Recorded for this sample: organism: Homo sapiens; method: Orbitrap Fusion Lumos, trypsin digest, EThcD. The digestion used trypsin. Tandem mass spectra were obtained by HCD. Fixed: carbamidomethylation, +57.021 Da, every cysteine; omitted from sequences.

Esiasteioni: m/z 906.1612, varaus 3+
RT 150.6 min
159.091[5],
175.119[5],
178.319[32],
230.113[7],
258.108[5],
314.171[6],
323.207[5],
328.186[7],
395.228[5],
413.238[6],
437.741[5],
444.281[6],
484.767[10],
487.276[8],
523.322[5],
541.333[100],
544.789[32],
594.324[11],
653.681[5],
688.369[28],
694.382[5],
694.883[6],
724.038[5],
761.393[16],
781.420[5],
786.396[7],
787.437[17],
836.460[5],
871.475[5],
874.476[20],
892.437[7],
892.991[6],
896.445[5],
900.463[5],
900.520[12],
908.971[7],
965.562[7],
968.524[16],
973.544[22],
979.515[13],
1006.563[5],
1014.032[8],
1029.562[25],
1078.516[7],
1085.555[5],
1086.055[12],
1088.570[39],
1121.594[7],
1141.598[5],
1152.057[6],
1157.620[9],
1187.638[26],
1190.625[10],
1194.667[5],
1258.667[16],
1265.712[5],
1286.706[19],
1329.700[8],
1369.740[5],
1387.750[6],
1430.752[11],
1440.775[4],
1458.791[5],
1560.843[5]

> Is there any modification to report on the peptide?
Reportable modification: yes; oxidation on M21.

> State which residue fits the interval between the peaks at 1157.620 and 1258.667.
Spacing 101.047 -> threonine (T), residue mass 101.048.

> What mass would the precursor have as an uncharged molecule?
2715.462 Da, the result of (m/z minus 1.00728) times 3.

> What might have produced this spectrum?
- ALAHDGPVLVDVVTATQELVM[Oxidation]PPSIK (99%)

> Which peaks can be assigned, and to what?
y5 at 541.333 | b11 at 1088.570 | b11²⁺ at 544.789 | y6 at 688.369 | b12 at 1187.638 | y9 at 1029.562 | b10 at 973.544 | b9 at 874.476 | b13 at 1286.706 | y7 at 787.437 | y11 at 1258.667 | b8 at 761.393 | y8 at 900.520 | y13 at 1430.752 | b12²⁺ at 594.324 | y10 at 1157.620 | y12 at 1329.700 | b10²⁺ at 487.276 | int TQ at 230.113 | b18²⁺ at 908.971 | y9-CH4SO at 965.562 | int LVD at 328.186 | b14 at 1387.750 | b14²⁺ 13C at 694.883 | y4 at 444.281 | int VDV at 314.171 | int VDVV at 413.238 | b14-H2O at 1369.740 | y5-H2O at 523.322 | b15 at 1458.791 | b9²⁺ at 437.741 | y11-CH4SO at 1194.667 | int PPSI at 395.228 | int QE at 258.108 | b18-NH3²⁺ at 900.463 | y12-CH4SO at 1265.712 | b14²⁺ at 694.382 | b15-H2O at 1440.775

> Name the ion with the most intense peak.
m/z: 541.333 | Ion: y5 | Description: the last 5 residues (PPSIK), charge 1+

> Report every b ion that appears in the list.
b8, b9, b10, b11, b12, b13, b14, b15 and b18.

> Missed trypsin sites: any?
Missed cleavages: none.